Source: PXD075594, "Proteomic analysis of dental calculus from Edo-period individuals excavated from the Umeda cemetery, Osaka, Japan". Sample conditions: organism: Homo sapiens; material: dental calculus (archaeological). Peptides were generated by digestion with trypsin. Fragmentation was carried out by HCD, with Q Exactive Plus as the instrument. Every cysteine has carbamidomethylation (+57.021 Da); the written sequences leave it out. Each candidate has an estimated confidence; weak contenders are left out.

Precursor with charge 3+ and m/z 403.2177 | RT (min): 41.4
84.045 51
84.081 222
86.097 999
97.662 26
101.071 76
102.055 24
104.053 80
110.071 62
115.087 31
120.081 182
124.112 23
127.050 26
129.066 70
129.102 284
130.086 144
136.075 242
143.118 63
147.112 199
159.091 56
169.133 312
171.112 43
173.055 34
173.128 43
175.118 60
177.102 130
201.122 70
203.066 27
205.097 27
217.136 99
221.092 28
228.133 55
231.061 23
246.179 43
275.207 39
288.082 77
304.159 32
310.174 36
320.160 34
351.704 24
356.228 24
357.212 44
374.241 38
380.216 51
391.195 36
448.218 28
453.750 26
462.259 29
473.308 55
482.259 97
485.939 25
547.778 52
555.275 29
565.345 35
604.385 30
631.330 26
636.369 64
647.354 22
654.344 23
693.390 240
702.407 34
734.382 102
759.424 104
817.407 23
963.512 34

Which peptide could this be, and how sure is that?
1. LMGFGHRVYK (near certain, 99%)

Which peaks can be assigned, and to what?
147.112 y1, 310.174 y2, 565.345 y4, 702.407 y5, 351.704 y5^2, 759.424 y6, 380.216 y6^2, 453.750 y7^2, 963.512 y8, 482.259 y8^2, 547.778 y9^2, 129.102 y1-H2O, 130.086 y1-NH3, 391.195 b7-H2O^2, 217.136 a2, 177.102 internal GF-CO, 205.097 internal GF, 84.081 imm K-NH3, 86.097 imm L/I, 104.053 imm M, 110.071 imm H, 120.081 imm F, 136.075 imm Y

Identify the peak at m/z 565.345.
mz=565.345; ion=y4; description=the last 4 residues (RVYK), charge 1+

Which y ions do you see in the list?
y1, y2, y4, y5, y6, y7, y8 and y9.

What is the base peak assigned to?
The peak at m/z 86.097 belongs to imm L/I, i.e. the immonium ion of leucine or isoleucine.